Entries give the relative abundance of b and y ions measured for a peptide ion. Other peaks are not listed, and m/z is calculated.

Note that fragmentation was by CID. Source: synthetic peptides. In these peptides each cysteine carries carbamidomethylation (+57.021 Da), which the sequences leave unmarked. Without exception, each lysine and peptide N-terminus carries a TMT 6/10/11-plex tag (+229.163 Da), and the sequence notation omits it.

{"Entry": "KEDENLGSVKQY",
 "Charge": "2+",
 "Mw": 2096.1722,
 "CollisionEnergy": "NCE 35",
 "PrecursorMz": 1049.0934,
 "mzs": [587.428,622.848,666.364,667.398,715.898,716.471,766.466,831.498,853.498,894.527,910.520,958.556,960.540,1023.604,1074.583,1137.646,1187.667,1244.689,1266.689,1331.721,1381.716,1430.789,1510.759],
 "intensities": [15,1,3,27,3,16,9,100,11,74,27,97,18,12,15,21,19,10,66,11,16,18,12],
 "ion": ["b1","b7²⁺","b8²⁺","y3","b9²⁺","b2","y4","b3","y5","b10²⁺","y6","b11²⁺","b4","y7","b5","y8","b6","b7","y9","b8","y10","b9","y11"]}

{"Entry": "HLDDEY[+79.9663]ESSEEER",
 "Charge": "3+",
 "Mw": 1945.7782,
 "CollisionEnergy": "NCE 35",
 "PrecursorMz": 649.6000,
 "mzs": [217.106,240.660,298.174,304.162,355.687,367.229,368.659,420.208,433.204,480.313,541.723,554.695,562.247,595.340,606.245,619.216,676.730,693.277,710.367,734.243,736.311,757.798,790.785,822.319,839.410,865.353,886.841,1082.439,1108.383,1211.482,1237.426,1298.514],
 "intensities": [2,2,7,19,25,14,2,32,29,10,77,4,31,30,100,27,7,3,37,2,69,5,2,12,24,46,8,6,15,3,1,1],
 "ion": ["y3²⁺","b2²⁺","b3²⁺","y2","b4²⁺","b1","y6²⁺","b5²⁺","y3","b2","b6²⁺","y8²⁺","y4","b3","b7²⁺","y9²⁺","y10²⁺","b9²⁺","b4","y11²⁺","y6","b10²⁺","y12²⁺","b11²⁺","b5","y7","b12²⁺","b6","y8","b7","y9","b8"]}

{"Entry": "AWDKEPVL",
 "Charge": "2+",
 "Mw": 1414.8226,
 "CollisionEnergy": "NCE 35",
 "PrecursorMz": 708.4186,
 "mzs": [231.170,301.207,328.223,480.289,487.287,544.811,593.337,602.314,642.871,814.524,929.551,959.571,1088.614,1115.630,1185.667],
 "intensities": [1,10,3,13,16,100,24,82,79,63,10,3,13,14,1],
 "ion": ["y2","b1","y3","b4²⁺","b2","b5²⁺","b6²⁺","b3","b7²⁺","y5","y6","b4","b5","y7","b6"]}

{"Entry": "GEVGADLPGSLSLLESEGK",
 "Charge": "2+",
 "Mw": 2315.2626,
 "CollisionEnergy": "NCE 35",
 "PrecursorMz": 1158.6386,
 "mzs": [376.276,416.234,433.297,515.303,562.340,572.324,643.361,649.372,758.388,778.414,871.472,891.498,968.525,1004.583,1025.547,1091.615,1112.578,1204.699,1225.663,1291.731,1312.695,1348.752,1425.779,1445.805,1538.863,1558.889,1667.905,1673.916,1744.953,1754.937,1801.974,1883.980,1901.043],
 "intensities": [1,10,9,6,3,7,6,14,100,7,33,10,2,6,2,11,4,4,4,4,4,6,3,52,4,44,6,4,2,1,4,3,2],
 "ion": ["y1","b2","y2","b3","y3","b4","b5","y4","b6","y5","b7","y6","b8","y7","b9","y8","b10","y9","b11","y10","b12","y11","b13","y12","b14","y13","b15","y14","y15","b16","y16","b17","y17"]}

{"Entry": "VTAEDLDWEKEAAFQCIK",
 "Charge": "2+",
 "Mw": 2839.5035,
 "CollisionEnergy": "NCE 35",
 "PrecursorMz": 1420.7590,
 "mzs": [430.286,489.360,501.323,630.366,649.390,745.393,776.950,777.449,823.445,841.471,858.477,923.485,924.517,934.511,959.004,973.504,992.024,995.555,1032.538,1048.566,1066.592,1096.567,1106.080,1159.583,1170.601,1176.583,1195.634,1206.120,1233.125,1256.643,1288.626,1552.892,1645.884,1681.935,1774.926,1845.964,1868.014,1917.001,1983.041],
 "intensities": [2,8,9,9,17,52,8,22,2,2,17,6,28,70,15,100,4,30,7,71,57,17,26,21,21,27,30,13,20,43,30,40,18,21,36,21,78,26,15],
 "ion": ["b2","y2","b3","b4","y3","b5","y9²⁺","y4","b10²⁺","y10²⁺","b6","b12²⁺","y5","y11²⁺","b13²⁺","b7","y12²⁺","y6","b14²⁺","y13²⁺","y7","b15²⁺","y14²⁺","b8","y15²⁺","b16²⁺","y8","y16²⁺","b17²⁺","y17²⁺","b9","y9","b10","y10","b11","b12","y11","b13","y12"]}

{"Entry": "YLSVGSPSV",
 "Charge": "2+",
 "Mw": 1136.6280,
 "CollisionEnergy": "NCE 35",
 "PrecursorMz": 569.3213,
 "mzs": [205.118,302.171,389.203,446.225,506.318,545.293,593.350,632.325,692.418,749.440,836.472],
 "intensities": [2,60,3,9,4,6,5,4,13,4,100],
 "ion": ["y2","y3","y4","y5","b2","y6","b3","y7","b4","b5","b6"]}

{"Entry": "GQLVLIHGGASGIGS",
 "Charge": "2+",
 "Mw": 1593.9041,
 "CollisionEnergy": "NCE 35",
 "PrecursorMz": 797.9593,
 "mzs": [287.192,415.250,420.209,495.819,524.329,528.334,548.267,552.840,588.359,605.289,627.403,631.875,660.385,716.927,740.487,742.348,745.438,853.571,855.432,968.516,990.630,1047.651,1067.584,1104.673,1175.710,1180.668],
 "intensities": [1,10,1,20,17,12,2,40,61,9,34,19,85,75,61,41,80,100,13,10,45,8,4,4,5,2],
 "ion": ["b1","b2","y5","b7²⁺","b8²⁺","b3","y7","b9²⁺","b10²⁺","y8","b4","b11²⁺","b12²⁺","b13²⁺","b5","y9","b14²⁺","b6","y10","y11","b7","b8","y12","b9","b10","y13"]}

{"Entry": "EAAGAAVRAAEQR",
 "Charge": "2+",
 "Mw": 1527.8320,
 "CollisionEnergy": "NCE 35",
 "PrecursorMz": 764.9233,
 "mzs": [303.178,359.213,430.250,432.220,450.754,478.280,486.273,501.287,503.257,513.798,514.783,549.317,550.302,558.308,574.294,585.821,613.838,629.346,677.867,700.383,730.395,799.451,829.464,900.501,955.552,971.538,1026.589,1028.560,1097.626,1099.597,1170.634,1226.669,1354.728],
 "intensities": [51,18,10,1,2,5,1,11,3,4,3,3,4,7,16,90,14,8,22,17,3,10,2,1,10,1,2,5,5,2,5,100,23],
 "ion": ["y2","b1","b2","y3","y8²⁺","b8²⁺","y9²⁺","b3","y4","b9²⁺","y10²⁺","b10²⁺","y11²⁺","b4","y5","y12²⁺","b11²⁺","b5","b12²⁺","b6","y6","b7","y7","y8","b8","y9","b9","y10","b10","y11","y12","b11","b12"]}